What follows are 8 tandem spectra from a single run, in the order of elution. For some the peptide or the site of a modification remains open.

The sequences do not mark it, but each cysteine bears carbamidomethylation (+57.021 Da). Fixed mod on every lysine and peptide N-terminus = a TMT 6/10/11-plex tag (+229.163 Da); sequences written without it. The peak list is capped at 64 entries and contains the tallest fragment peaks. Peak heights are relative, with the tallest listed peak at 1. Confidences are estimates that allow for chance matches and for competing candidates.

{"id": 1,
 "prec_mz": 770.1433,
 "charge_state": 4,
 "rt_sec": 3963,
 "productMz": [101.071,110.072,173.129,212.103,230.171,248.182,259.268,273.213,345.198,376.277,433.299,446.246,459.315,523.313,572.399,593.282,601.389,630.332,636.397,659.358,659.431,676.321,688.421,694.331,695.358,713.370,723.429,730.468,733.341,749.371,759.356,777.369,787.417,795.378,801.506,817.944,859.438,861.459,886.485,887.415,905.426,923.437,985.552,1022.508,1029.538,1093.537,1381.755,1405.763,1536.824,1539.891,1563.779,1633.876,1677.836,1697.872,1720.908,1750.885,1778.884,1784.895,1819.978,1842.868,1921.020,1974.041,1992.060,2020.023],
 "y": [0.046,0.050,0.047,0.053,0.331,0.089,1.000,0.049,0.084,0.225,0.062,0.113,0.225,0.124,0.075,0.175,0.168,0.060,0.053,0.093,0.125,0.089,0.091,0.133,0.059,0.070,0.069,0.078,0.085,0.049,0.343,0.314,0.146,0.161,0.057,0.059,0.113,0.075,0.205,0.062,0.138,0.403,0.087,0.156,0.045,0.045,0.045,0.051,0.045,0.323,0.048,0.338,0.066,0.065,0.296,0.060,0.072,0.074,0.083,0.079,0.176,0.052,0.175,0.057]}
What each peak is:
mz,ion
787.417,b5
1093.537,b14++
101.071,imm(Q)
230.171,tag ion
Putative peptide: IDEEAMKSQRYNFDDLM[Oxidation]VQLR isolated at M+2 - outside chance, 10%; alternatively IDEEAM[Oxidation]KSQRYN[Deamidated]FDDLMVQLR isolated at M+1 - outside chance, 10%; alternatively IDEEAM[Oxidation]KSQRYNFDDLMVQ[Deamidated]LR isolated at M+1 - outside chance, 5%

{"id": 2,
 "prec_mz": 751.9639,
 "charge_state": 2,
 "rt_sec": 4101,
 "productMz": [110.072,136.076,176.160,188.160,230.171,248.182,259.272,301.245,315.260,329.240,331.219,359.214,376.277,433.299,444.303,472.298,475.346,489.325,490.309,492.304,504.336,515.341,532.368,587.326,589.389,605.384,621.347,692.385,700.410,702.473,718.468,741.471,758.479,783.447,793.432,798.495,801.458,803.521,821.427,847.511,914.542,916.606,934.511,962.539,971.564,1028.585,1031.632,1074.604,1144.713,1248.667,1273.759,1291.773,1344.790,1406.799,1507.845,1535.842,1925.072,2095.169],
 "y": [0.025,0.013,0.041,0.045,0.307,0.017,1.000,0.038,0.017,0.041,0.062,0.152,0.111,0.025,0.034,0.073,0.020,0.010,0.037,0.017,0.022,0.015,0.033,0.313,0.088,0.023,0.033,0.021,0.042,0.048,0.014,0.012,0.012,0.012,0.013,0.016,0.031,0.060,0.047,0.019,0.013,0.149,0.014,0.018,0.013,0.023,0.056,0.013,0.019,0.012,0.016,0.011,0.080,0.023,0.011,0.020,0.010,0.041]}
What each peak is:
mz,ion
376.277,y1 +K
475.346,y2 +V
532.368,y3 +G
589.389,y4 +G
702.473,y5 +L
803.521,y6 +T
916.606,y7 +L
1031.632,y8 +N[Deamidated]
1144.713,y9 +L
359.214,b1 +E
472.298,b2 +L
587.326,b3 +N[Deamidated]
700.410,b4 +L
801.458,b5 +T
914.542,b6 +L
971.564,b7 +G
1028.585,b8 +G
515.341,y3-NH3
783.447,b5-H2O
331.219,a1
444.303,a2
230.171,tag ion
Putative peptide: ELN[Deamidated]LTLGGVK - secure, 99%
Precursor error: +0.7 ppm

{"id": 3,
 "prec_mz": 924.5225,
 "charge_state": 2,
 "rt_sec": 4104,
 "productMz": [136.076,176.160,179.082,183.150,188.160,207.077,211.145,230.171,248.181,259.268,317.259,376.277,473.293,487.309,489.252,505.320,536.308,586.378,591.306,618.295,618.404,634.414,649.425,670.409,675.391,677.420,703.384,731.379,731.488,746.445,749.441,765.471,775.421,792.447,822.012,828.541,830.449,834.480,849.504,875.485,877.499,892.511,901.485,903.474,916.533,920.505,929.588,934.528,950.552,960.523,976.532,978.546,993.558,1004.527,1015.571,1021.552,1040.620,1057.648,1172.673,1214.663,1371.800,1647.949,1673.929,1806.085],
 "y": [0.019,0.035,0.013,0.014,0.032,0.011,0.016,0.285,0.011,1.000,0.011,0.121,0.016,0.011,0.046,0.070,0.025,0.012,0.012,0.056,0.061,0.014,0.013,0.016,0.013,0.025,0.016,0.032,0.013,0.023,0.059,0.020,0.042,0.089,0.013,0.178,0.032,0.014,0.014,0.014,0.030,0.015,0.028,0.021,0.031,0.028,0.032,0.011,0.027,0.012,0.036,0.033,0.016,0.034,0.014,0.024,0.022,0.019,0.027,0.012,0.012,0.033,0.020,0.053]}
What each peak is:
mz,ion
376.277,y1 +K
536.308,y2 +C
746.445,y4 +PI
489.252,b3 +SGD
618.295,b4 +E
731.379,b5 +I
830.449,b6 +V
901.485,b7 +A
703.384,a5
230.171,tag ion
Putative peptide: SGDEIVALSPICK isolated at M+1 - probable, 90%

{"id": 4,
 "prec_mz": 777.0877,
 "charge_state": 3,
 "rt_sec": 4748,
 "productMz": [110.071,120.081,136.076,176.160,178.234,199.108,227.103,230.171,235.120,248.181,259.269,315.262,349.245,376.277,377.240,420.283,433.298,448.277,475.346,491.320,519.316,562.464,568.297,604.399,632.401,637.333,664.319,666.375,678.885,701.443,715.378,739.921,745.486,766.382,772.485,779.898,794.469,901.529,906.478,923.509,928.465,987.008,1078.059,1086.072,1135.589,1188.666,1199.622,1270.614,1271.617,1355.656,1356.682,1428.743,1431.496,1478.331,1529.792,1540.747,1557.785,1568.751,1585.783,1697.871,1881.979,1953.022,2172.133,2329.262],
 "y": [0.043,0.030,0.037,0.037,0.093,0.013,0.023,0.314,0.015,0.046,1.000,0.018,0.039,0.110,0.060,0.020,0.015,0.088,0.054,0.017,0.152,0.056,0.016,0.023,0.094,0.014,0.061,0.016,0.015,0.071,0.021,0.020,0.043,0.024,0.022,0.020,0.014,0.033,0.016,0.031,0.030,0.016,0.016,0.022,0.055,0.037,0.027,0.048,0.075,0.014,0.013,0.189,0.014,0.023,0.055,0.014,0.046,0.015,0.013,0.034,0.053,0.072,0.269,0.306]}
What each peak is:
mz,ion
376.277,y1 +K
475.346,y2 +V
701.443,y4 +PE
772.485,y5 +A
923.509,y6 +E[Cation:Na]
1135.589,y8 +PD
568.297,y8++
1697.871,y13
1881.979,y15 +AI
1953.022,y16 +A
377.240,b1 +F
448.277,b2 +A
519.316,b3 +A
632.401,b4 +I
745.486,b5 +I
1557.785,b12
906.478,y6-NH3
1540.747,b12-NH3
349.245,a1
420.283,a2
491.320,a3
1529.792,a12
2329.262,p
120.081,imm(F)
136.076,imm(Y)
230.171,tag ion
Putative peptide: FAAIIQTGYPDEAPEVK + a sodium ion in place of a proton (+21.982 Da) (site open) - probable, 90%

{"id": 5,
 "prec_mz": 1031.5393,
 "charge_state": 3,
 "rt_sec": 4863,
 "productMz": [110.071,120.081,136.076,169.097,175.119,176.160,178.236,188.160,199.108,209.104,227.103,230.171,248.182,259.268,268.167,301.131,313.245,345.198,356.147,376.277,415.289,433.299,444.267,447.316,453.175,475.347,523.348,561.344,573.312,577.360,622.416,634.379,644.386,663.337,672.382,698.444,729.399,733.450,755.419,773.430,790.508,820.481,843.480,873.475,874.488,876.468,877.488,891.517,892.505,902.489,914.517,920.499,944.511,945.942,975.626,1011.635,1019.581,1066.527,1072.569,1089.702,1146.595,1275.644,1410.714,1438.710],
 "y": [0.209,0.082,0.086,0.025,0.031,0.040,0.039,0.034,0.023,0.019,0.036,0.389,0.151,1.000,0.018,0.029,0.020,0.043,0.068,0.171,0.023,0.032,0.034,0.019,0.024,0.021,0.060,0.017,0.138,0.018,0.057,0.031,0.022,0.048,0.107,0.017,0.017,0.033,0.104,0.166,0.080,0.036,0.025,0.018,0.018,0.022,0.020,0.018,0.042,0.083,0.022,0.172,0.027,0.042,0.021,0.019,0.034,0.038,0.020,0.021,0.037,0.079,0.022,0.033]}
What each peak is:
mz,ion
376.277,y1 +K
877.488,y6
663.337,b5
873.475,b7 +PL
944.511,b8 +A
1072.569,b9 +Q
110.071,imm(H)
136.076,imm(Y)
230.171,tag ion
Putative peptide: GTGMSPLAQILHDNGYTVQGSDIEK isolated at M+3 - uncertain, 50%; alternatively GTGMSPLAQILHDN[Deamidated]GYTVQGSDIEK isolated at M+2 - outside chance, 25%

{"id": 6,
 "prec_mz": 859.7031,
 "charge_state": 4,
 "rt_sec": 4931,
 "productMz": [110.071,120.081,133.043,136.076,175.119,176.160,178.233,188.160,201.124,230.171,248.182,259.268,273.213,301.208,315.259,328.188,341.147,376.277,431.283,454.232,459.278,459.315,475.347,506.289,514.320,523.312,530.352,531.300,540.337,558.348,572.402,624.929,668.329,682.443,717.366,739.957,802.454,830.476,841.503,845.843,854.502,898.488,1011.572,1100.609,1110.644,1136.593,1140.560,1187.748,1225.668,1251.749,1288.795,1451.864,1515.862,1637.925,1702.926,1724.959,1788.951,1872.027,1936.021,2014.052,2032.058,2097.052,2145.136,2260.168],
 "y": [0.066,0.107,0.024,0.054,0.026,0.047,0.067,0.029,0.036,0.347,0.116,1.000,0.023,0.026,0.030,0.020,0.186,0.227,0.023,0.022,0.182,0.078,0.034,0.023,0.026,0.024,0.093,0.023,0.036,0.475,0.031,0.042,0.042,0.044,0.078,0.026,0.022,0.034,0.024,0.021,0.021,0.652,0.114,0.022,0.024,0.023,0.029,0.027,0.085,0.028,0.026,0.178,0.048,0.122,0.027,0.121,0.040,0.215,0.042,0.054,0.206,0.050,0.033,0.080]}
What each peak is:
mz,ion
376.277,y1 +K
523.312,y2 +M[Oxidation]
1251.749,y6
1515.862,y8 +YT
1788.951,y11 +SGE
1936.021,y12 +F
301.208,b1 +A
459.278,b3 +GT
558.348,b4 +V
898.488,b8
1011.572,b9 +L
1110.644,b10 +V
1225.668,b11 +D
459.315,y2-CH4SO
506.289,y2-NH3
572.402,y3-CH4SO
1187.748,y6-CH4SO
1288.795,y7-CH4SO
1451.864,y8-CH4SO
1637.925,y10-CH4SO
1724.959,y11-CH4SO
1872.027,y12-CH4SO
2032.058,y13-CH4SO
2145.136,y14-CH4SO
2260.168,y15-CH4SO
540.337,b4-H2O
273.213,a1
431.283,a3
530.352,a4
328.188,int(DLV)
341.147,int(PAGD)
454.232,int(PAGDL)
120.081,imm(F)
133.043,imm(C(cam))
136.076,imm(Y)
230.171,tag ion
Putative peptide: AGTVPAGDLVDLCFSGEYTKEEIM[Oxidation]K isolated at M+2 - secure, 99%

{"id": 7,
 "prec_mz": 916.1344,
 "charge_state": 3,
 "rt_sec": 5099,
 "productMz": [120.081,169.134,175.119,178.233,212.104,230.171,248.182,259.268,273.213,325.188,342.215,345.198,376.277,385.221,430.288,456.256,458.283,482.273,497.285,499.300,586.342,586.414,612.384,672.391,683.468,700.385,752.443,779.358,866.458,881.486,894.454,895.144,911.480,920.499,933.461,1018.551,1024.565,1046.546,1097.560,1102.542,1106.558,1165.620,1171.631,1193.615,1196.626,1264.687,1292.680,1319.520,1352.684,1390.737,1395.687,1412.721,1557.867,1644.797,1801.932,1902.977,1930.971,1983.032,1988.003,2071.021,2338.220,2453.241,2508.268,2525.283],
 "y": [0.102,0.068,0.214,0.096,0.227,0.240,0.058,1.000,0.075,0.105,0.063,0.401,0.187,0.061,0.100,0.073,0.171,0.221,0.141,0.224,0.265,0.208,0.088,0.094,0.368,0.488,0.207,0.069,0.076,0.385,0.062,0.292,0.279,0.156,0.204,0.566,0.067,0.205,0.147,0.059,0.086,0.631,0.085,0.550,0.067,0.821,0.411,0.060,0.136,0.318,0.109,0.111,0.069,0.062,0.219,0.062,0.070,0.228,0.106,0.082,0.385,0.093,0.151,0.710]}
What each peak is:
mz,ion
175.119,y1 +R
499.300,y4 +PNL
612.384,y5 +I
345.198,b1 +D
458.283,b2 +I
586.342,b3 +Q
700.385,b4 +N
911.480,b6 +PN
1024.565,b7 +I
1171.631,b8 +F
1801.932,b14
1930.971,b15 +E
1988.003,b16 +G
385.221,y3-NH3
482.273,y4-NH3
752.443,y7-CH4SO
881.486,y8-CH4SO
1412.721,y13-CH4SO
1983.032,y18-CH4SO
2338.220,y21-CH4SO
894.454,b6-NH3
430.288,a2
672.391,a4
1902.977,a15
325.188,int(PNI)
120.081,imm(F)
230.171,tag ion
Putative peptide: DIQNPNIFVPPVTDEGM[Oxidation]IPNLR and a sodium ion in place of a proton (+21.982 Da), position not fixed by the fragments - probable, 90%

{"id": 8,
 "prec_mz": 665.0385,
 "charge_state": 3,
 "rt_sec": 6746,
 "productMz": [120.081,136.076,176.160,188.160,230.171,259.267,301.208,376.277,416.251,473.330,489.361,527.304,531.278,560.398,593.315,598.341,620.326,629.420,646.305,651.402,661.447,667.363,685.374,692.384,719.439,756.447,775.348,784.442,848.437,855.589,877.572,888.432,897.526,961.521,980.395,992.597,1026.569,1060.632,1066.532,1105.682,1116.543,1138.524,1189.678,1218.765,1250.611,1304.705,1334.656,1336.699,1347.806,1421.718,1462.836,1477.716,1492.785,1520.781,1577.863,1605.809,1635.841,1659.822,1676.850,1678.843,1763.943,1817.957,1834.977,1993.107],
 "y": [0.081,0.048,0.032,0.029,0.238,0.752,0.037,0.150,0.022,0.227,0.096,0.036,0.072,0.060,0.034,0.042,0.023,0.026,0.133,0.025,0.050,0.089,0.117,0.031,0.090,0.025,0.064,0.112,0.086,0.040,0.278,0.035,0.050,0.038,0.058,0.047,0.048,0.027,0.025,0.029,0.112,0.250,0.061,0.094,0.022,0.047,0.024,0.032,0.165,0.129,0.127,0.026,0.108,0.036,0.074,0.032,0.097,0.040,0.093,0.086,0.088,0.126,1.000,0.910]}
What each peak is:
mz,ion
376.277,y1 +K
473.330,y2 +P
629.420,y4 +GV
855.589,y6 +IL
992.597,y7 +D[Cation:Na]
1105.682,y8 +L
1218.765,y9 +L
1347.806,y10 +E
1462.836,y11 +D
1577.863,y12 +D
416.251,b1 +W
531.278,b2 +D
646.305,b3 +D
775.348,b4 +E
888.432,b5 +L
1138.524,b7 +LD[Cation:Na]
1421.718,b10 +ILG
1520.781,b11 +V
1492.785,a11
1993.107,p
230.171,tag ion
Putative peptide: WDDELLDILGVPK plus a sodium ion in place of a proton (+21.982 Da), site not determined - probable, 90%

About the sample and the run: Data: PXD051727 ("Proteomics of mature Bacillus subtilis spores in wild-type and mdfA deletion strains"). Sampled organism(s): Bacillus subtilis PY79. Sample details: strain: PY79; material: mature spores; extract: high pH reversed-phase peptide fraction; fraction: 4. Digest: trypsin. Instrument | Orbitrap Fusion.